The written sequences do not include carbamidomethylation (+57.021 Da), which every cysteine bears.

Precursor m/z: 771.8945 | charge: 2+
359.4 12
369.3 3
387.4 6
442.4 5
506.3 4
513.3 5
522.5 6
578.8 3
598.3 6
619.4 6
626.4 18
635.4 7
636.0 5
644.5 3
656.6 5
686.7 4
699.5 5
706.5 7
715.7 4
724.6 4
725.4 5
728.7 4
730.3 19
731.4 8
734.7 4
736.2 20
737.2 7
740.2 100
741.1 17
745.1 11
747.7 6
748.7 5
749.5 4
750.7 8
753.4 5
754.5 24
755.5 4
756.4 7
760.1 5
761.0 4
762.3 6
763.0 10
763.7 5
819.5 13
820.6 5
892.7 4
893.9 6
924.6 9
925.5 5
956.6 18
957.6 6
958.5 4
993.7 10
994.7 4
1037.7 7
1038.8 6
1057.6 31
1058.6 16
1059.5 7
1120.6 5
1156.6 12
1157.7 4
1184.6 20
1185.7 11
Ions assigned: 506.3 y4; 619.4 y5; 819.5 y7; 956.6 y8; 1057.6 y9; 1156.6 y10; 387.4 b4; 724.6 b7; 924.6 b9; 1037.7 b10; 1184.6 b11; 626.4 y11-H2O++; 369.3 b4-H2O; 706.5 b7-H2O; 359.4 y3 or a4; 763.0 p-H2O++; 820.6 y7 M+1; 925.5 b9 M+1; 957.6 y8 M+1; 1058.6 y9 M+1; 1157.7 y10 M+1; 1185.7 b11 M+1
Proposed sequence: SSVLVTHAELM[Oxidation]PDK [firm, 99%]
Formula: C66H111N17O23S
Calculated mass: 1541.7759 Da
Intensity explained: 37%
Bond coverage: 7 of 13
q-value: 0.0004
Order taken from the database: S1-L4, A8-E9, P12-K14

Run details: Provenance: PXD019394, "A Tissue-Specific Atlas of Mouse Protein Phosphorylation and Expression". The sample material stems from Mus musculus. Conditions of this sample: run type: fraction series; material: brain; extract: whole proteome, in-gel tryptic digest; fraction: 2. Digestion enzyme: trypsin. Note that the data were acquired on LTQ Orbitrap with CID fragmentation. MS2 resolution: low (0.5 m/z tolerance).